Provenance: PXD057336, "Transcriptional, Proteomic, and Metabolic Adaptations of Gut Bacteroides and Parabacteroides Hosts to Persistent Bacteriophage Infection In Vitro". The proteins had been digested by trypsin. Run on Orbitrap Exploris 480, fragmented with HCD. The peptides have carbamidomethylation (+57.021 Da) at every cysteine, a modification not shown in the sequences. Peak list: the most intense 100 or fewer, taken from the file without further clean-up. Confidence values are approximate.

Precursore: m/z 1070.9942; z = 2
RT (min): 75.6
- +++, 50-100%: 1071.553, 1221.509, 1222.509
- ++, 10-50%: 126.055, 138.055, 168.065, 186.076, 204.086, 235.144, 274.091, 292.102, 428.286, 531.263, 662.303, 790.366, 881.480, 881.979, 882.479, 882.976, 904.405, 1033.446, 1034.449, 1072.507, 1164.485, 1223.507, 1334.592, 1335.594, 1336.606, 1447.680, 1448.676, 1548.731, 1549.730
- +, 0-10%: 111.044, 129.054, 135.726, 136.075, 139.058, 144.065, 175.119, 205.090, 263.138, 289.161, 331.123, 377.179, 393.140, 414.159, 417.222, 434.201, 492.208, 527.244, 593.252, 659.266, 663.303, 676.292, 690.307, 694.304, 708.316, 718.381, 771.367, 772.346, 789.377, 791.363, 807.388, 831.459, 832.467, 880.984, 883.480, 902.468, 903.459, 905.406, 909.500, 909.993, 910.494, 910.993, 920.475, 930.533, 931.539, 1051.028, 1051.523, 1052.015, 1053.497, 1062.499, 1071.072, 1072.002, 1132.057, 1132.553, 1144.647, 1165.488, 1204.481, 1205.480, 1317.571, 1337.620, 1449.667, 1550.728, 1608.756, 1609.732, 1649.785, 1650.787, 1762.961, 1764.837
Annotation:
175.119,y1 +R
289.161,y2 +N
417.222,y3 +Q
531.263,y4 +N
662.303,y5 +M
790.366,y6 +Q
904.405,y7 +N
1033.446,y8 +E
1164.485,y9 +M
1221.509,y10 +G
1334.592,y11 +L
1447.680,y12 +L
1548.731,y13 +T
1649.785,y14 +T
263.138,b2 +VY
377.179,b3 +N
492.208,b4 +D
593.252,b5 +T
694.304,b6 +T
807.388,b7 +L
920.475,b8 +L
1204.481,y10-NH3
1317.571,y11-NH3
676.292,b6-H2O
789.377,b7-H2O
902.468,b8-H2O
235.144,a2
331.123,int NDT
393.140,int YND
136.075,Y immonium
663.303,y5+i
791.363,y6+i
905.406,y7+i
1034.449,y8+i
1165.488,y9+i
1205.480,y10-NH3+i
1222.509,y10+i
1223.507,y10+2i
1335.594,y11+i
1336.606,y11+2i
1337.620,y11+3i
1448.676,y12+i
1549.730,y13+i
1550.728,y13+2i
1650.787,y14+i
Plausible peptides:
1) VYNDTTLLGMENQMNQNR [0.99]
Modified residues: none
Molecular formula: C87H141N27O32S2
Calculated mass: 2139.9677 Da
Matched intensity: 51%
Neutral mass: 2139.974 Da